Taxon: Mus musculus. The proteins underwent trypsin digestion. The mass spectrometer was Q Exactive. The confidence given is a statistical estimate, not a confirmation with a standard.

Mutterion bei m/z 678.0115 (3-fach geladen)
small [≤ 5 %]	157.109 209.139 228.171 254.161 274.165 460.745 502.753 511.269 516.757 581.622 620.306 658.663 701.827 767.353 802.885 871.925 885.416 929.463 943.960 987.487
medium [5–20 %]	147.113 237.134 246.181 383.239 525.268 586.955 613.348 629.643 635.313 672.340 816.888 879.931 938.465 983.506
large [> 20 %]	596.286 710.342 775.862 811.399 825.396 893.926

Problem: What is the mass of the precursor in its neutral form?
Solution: From (m/z − 1.00728) × 3 we get 2031.013 Da.

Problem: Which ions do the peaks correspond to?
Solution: 825.396 is b14++; 710.342 is b12++; 775.862 is b13++; 893.926 is b15++; 246.181 is y2; 525.268 is b8++; 672.340 is prec-NH3+++; 383.239 is y3; 147.113 is y1; 237.134 is b2-NH3; 983.506 is y9; 816.888 is b14-NH3++; 938.465 is y16++; 613.348 is y5; 254.161 is b2; 460.745 is b7++; 701.827 is b12-NH3++; 885.416 is b15-NH3++; 228.171 is y2-H2O; 516.757 is b8-NH3++; 767.353 is b13-NH3++; 929.463 is y16-H2O++; 274.165 is b4++

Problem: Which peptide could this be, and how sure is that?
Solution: RPHRPFEEPTGN[Deamidated]MVHVK
Chance of being right: 98%
Also possible: none

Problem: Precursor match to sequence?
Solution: With a calculated m/z of 678.0109, the error comes to +0.9 ppm.

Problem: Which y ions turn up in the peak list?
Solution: y1, y2, y3, y5, y9 and y16.

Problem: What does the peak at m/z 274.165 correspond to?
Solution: For m/z 274.165, the assignment is b4++: the first 4 residues (RPHR), charge 2+.

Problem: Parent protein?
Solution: Transmembrane protein 240 (Tmem240, B2RWJ3), residues 143 to 159.